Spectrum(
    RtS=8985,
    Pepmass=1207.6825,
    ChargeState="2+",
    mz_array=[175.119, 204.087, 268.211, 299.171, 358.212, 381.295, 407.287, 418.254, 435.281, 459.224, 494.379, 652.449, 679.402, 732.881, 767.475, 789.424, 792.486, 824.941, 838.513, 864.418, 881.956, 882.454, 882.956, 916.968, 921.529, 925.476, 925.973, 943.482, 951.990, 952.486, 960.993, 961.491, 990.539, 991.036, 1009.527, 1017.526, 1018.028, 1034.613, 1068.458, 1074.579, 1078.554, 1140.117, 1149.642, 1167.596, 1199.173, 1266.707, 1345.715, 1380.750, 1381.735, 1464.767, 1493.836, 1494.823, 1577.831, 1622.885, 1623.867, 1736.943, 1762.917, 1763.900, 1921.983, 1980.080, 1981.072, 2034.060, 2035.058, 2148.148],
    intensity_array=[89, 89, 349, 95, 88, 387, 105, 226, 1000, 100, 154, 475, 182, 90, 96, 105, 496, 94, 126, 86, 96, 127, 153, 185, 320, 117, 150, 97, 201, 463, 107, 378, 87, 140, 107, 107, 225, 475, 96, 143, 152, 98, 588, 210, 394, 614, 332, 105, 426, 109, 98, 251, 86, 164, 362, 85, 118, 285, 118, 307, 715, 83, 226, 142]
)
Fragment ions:
268.211  y2
299.171  internal GQL
358.212  internal LPF
381.295  y3
407.287  a4
418.254  b4-NH3
435.281  b4
494.379  y4
652.449  y6
679.402  b6
767.475  y7
792.486  b7
838.513  y8
881.956  b16^2
882.454  b16^2 13C
882.956  b16^2 13C2
916.968  b17-NH3^2
921.529  b8
925.476  b17^2
925.973  b17^2 13C
951.990  b18-H2O^2
952.486  b18-NH3^2
960.993  b18^2
990.539  y18^2
991.036  y18^2 13C
1034.613  b9
1199.173  p-NH3^2
1266.707  y12
1380.750  y13
1493.836  y14
1622.885  y15
1762.917  b16
1980.080  y18
1981.072  y18 13C
2034.060  b19
What it could be:
- K[Label:13C(6)15N(2)]GQLPFIELNGEEIADSAIIIK[Label:13C(6)15N(2)]: 0.99
Elemental formula: C97[13C]12H180N22[15N]4O34
Calculated mass: 2413.3439 Da
Bond coverage: 13 of 21
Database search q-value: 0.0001
Observed mass: 2413.350 Da

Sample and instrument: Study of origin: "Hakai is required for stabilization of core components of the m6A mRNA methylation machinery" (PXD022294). Material from Drosophila melanogaster was analysed. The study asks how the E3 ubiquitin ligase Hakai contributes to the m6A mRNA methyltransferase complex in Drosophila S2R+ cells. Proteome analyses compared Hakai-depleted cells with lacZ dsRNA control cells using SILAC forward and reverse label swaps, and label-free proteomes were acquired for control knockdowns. Recorded for this sample: strain: S2R+; material: cells; silac mix: Hakai knockdown (heavy) vs lacZ control knockdown (light), forward. Peptides were generated by digestion with trypsin. These are HCD spectra acquired on Q Exactive Plus.